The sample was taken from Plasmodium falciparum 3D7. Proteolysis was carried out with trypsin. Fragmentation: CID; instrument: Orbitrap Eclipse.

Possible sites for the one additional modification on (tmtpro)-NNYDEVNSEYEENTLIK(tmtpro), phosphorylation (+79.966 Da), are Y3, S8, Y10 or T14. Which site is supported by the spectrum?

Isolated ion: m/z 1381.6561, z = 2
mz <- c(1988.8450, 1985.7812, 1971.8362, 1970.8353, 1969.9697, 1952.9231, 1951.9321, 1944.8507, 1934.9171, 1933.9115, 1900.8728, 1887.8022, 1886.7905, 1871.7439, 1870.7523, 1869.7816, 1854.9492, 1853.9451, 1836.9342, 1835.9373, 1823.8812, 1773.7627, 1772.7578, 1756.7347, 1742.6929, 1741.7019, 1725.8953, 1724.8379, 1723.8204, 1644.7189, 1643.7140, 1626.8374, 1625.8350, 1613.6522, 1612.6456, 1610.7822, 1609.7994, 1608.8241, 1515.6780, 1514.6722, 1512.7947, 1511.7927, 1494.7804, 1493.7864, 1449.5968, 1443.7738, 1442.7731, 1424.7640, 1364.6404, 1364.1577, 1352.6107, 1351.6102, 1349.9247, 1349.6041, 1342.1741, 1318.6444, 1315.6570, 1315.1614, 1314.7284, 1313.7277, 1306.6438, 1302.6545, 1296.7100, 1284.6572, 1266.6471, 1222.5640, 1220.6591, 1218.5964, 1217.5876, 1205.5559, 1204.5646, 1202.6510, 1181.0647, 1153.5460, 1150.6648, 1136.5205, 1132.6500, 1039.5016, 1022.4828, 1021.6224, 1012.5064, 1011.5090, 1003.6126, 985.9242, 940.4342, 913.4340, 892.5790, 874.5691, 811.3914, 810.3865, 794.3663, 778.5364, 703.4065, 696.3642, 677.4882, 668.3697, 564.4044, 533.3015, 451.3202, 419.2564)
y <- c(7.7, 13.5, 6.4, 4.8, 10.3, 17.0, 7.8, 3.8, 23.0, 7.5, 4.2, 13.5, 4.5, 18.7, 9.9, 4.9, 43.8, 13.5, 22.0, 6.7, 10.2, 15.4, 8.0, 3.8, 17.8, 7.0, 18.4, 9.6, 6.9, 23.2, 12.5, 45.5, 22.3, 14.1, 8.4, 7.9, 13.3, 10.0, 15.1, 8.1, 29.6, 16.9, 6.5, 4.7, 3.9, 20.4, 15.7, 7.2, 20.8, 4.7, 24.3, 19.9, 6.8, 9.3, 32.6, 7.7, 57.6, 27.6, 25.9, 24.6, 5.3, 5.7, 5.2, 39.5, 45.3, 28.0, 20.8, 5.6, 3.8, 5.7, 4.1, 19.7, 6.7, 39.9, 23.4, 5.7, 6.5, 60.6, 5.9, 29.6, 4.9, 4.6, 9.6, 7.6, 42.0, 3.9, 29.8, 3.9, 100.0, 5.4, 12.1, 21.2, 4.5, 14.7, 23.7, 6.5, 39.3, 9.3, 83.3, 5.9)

So it is S8: (tmtpro)-NNYDEVNS(ph)EYEENTLIK(tmtpro). The site that agrees with y(8) at 1313.7277, y(9) at 1442.7731 and b(9) at 1449.5968 is S8 and not Y10. Ion evidence (b(4) at 811.3914, b(5) at 940.4342 and b(6) at 1039.5016) fits S8, not Y3. y(5) at 892.5790, y(6) at 1021.6224 and y(8) at 1313.7277 can be matched with the modification on S8, but not with it on T14.

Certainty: very strong, 99%
Peaks accounted for: 811.3914 b(4) | 451.3202 y(1) | 1039.5016 b(6) | 940.4342 b(5) | 1153.5460 b(7) | 564.4044 y(2) | 892.5790 y(5) | 1021.6224 y(6) | 1512.7947 y(10)-H3PO4+i | 1222.5640 b(8)-H3PO4 | 1314.7284 y(8)+i | 1313.7277 y(8) | 1352.6107 b(9)-H3PO4+i | 677.4882 y(3) | 1150.6648 y(7) | 1644.7189 b(11)-H3PO4+i | 1625.8350 y(11)-H3PO4 | 778.5364 y(4) | 1443.7738 y(9)+i | 1351.6102 b(9)-H3PO4 | 1952.9231 y(13)+i | 1511.7927 y(10)-H3PO4 | 1442.7731 y(9) | 1773.7627 b(12)-H3PO4+i | 696.3642 b(3) | 1613.6522 b(10)+i | 1853.9451 y(13)-H3PO4 | 1643.7140 b(11)-H3PO4 | 794.3663 b(4)-NH3 | 1724.8379 y(11)+i | 1003.6126 y(6)-H2O | 533.3015 b(2) | 1612.6456 b(10) | 1514.6722 b(10)-H3PO4 | 1772.7578 b(12)-H3PO4 | 1951.9321 y(13) | 1933.9115 y(13)-H2O | 1424.7640 y(9)-H2O | 1741.7019 b(11) | 1723.8204 y(11) | 668.3697 a(3) | 1132.6500 y(7)-H2O | 1022.4828 b(6)-NH3 | 419.2564 b(1) | 1136.5205 b(7)-NH3 | 1296.7100 y(8)-NH3 | 1012.5064 a(6)+i | 1011.5090 a(6) | 1886.7905 b(13)-H3PO4 | 874.5691 y(5)-H2O | 1449.5968 b(9)